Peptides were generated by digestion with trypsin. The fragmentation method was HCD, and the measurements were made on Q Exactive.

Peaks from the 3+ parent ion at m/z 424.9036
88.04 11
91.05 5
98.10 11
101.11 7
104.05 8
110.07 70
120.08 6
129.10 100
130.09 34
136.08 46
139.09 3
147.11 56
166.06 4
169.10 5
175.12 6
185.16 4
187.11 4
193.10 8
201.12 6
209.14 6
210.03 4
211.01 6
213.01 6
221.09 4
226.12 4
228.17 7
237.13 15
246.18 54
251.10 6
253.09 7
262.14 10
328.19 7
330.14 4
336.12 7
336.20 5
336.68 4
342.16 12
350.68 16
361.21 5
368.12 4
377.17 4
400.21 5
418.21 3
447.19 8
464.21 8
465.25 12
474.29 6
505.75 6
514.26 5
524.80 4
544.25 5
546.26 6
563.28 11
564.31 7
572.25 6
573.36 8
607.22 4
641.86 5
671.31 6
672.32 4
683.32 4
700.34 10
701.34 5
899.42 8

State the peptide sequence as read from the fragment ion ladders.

The neutral mass is 1271.689 Da for the 3+ precursor at m/z 424.9036.

Start at 19.018 (water plus a proton) and follow the y series from the C-terminus:
y1 147.11: +128.09 = K
y2 246.18: +99.07 = V
y3 361.21: +115.03 = D
y4 474.29: +113.08 = L/I
y5 573.36: +99.07 = V
Delta mass, final y ion to intact peptide (MH+): 699.34 = a stretch that the mass alone does not identify

b series, N-terminal residue first, counted from a proton (1.007):
b(n) 464.21: +463.20 = a stretch that the mass alone does not identify
b(n) 563.28: +99.07 = V
b(n) 700.34: +137.06 = H

Combined: <463.20>VHVLDVK. These steps give only the mass of each gap. Any L could be I.

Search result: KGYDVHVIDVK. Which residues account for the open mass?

463.20 = KGYD (calculated 463.207)
Whole peptide: calculated 1271.687 Da, measured 1271.689.

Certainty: 99%
Peak identities:
- y1-H2O, 129.10
- imm H, 110.07
- y1, 147.11
- y2, 246.18
- imm Y, 136.08
- y1-NH3, 130.09
- b6(2+), 350.68
- int(VH), 237.13
- b6-NH3(2+), 342.16
- int(HVID), 465.25
- b5, 563.28
- imm D, 88.04
- b6, 700.34
- int(GY-CO), 193.10
- b4-NH3, 447.19
- b4, 464.21
- y5, 573.36
- a1, 101.11
- y2-H2O, 228.17
- int(GYD), 336.12
- y4, 474.29
- b5-NH3, 546.26
- b9-NH3(2+), 505.75
- int(VH-CO), 209.14
- b9(2+), 514.26
- int(VHV), 336.20
- b2-NH3, 169.10
- b7(2+), 400.21
- y3, 361.21
- int(GY), 221.09
- b6-NH3, 683.32